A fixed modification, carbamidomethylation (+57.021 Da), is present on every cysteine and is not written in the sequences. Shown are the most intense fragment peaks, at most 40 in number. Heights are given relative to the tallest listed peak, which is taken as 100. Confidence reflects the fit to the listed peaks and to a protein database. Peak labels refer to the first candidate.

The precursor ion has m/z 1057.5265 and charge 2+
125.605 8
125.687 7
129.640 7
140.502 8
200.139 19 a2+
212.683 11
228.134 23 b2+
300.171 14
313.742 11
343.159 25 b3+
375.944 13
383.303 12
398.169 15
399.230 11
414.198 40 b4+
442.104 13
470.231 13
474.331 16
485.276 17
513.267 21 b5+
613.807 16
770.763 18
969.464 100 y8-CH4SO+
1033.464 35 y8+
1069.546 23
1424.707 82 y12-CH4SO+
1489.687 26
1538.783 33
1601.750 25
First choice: NIDAVINIEVPEEELM(ox)NR 0.90
Mods: oxidation on M16 | Formula: C89H148N24O33S | Precursor mass error: +1.1 ppm | Explained intensity: 52% | Backbone bonds with an ion: 5 of 17 | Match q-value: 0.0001 | From protein: Adenylate kinase (adk, P65201) | Organism: Staphylococcus aureus | Stretches of unproven order: N1-I2, I6-V10, P11-R18

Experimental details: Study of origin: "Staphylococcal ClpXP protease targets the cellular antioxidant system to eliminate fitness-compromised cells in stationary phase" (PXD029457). The sample was sourced from Staphylococcus aureus. Protein digestion was performed with trypsin. Mass spectrometer: Orbitrap Fusion Lumos.